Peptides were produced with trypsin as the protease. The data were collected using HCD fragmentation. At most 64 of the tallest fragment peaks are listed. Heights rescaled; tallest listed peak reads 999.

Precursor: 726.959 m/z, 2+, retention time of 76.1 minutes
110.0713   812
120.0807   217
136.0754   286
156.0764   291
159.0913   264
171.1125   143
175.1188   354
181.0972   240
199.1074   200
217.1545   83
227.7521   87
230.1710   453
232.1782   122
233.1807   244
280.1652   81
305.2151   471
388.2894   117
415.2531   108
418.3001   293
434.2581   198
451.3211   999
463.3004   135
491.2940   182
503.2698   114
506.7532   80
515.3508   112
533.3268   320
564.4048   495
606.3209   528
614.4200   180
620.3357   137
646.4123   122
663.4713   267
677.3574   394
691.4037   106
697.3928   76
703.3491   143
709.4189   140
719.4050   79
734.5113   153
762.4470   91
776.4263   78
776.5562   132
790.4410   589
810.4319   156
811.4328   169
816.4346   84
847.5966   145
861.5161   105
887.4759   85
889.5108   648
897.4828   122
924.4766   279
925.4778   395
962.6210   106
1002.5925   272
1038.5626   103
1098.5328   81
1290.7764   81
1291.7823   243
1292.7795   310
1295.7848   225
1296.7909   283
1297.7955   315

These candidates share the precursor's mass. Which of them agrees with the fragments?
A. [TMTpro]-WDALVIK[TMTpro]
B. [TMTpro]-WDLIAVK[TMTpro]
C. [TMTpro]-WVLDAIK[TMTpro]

A, that is, [TMTpro]-WDALVIK[TMTpro]. Matched b and y ion counts: 12 for A, 8 for B and 6 for C.

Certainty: very strong
What each peak is: 451.32 [y(1)], 564.40 [y(2)], 663.47 [y(3)], 776.56 [y(4)], 847.60 [y(5)], 962.62 [y(6)], 491.29 [b(1)], 606.32 [b(2)], 677.36 [b(3)], 790.44 [b(4)], 889.51 [b(5)], 1002.59 [b(6)], 463.30 [a(1)], 762.45 [a(4)], 861.52 [a(5)], 159.09 [immonium W], 305.22 [intact tag]